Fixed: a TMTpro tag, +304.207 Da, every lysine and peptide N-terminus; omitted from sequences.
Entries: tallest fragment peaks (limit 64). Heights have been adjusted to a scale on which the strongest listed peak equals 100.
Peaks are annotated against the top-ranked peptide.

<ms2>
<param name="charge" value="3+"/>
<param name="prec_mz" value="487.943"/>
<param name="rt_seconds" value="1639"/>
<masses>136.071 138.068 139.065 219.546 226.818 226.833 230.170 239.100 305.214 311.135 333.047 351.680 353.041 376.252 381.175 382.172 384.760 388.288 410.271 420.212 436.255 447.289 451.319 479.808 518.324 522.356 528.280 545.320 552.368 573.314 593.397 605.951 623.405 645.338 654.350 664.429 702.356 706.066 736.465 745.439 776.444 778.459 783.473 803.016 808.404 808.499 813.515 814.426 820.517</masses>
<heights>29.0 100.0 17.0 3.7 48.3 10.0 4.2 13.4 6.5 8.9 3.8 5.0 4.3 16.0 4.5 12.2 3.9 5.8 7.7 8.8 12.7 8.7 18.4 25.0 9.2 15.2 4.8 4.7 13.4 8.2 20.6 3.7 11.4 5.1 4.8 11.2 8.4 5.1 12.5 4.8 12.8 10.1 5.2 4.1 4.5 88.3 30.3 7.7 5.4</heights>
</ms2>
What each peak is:
m/z 305.21: cleaved tag
m/z 351.68: b3^2
m/z 420.21: b4^2
m/z 436.26: b1
m/z 451.32: y1
m/z 545.32: a2
m/z 552.37: y2
m/z 573.31: b2
m/z 623.41: y3
m/z 702.36: b3
Call: MHEHATK, fairly high, 90%
Modifications: only the fixed ones
Share of listed intensity explained: 14%
Backbone bonds with an ion: 6 of 6
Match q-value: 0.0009
Order taken from the database: none

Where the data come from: Cleavage enzyme: trypsin. Instrument: Orbitrap Fusion Lumos.